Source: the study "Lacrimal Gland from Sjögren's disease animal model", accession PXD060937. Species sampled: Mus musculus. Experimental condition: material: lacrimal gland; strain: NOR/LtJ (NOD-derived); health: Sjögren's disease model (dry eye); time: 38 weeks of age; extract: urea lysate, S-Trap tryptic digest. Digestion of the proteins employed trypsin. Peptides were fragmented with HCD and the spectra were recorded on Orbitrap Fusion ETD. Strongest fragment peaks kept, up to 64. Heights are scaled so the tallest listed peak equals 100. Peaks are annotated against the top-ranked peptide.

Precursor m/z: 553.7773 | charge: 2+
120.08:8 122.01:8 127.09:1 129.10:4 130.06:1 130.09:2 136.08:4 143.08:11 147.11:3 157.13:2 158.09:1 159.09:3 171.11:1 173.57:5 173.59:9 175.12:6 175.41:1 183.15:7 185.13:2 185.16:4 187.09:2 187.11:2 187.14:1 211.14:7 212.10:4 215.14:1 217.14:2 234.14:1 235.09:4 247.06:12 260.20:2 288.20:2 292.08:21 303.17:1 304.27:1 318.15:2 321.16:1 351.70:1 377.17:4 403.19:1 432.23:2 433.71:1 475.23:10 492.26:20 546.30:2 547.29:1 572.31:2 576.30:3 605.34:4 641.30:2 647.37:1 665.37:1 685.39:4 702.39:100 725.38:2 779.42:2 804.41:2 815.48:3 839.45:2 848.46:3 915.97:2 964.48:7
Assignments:
175.12 y1 +R
492.26 y4 +PGY
605.34 y5 +L
303.17 y5^2
702.39 y6 +P
351.70 y6^2
815.48 y7 +L
964.48 y8 +C(mmts)
143.08 b2 +AA
292.08 b3 +C(mmts)
158.09 y1-17
321.16 y2-17
475.23 y4-17
183.15 int LP-28
211.14 int LP
318.15 int PGY
136.08 immonium Y
Candidate sequences:
* AAC(mmts)LPLPGYR 99%
Mods: methylthio (MMTS) blocking on C3 | Elemental formula: C49H79N13O12S2 | Calculated mass: 1105.5413 Da | Matched intensity: 62% | Bonds covered: 6 of 9 | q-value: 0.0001 | Source protein: Plastin-2 (Lcp1, Q61233) | Protein positions: 40-49 | Observed mass: 1105.540 Da | Residues whose order the peaks leave open: P7-Y9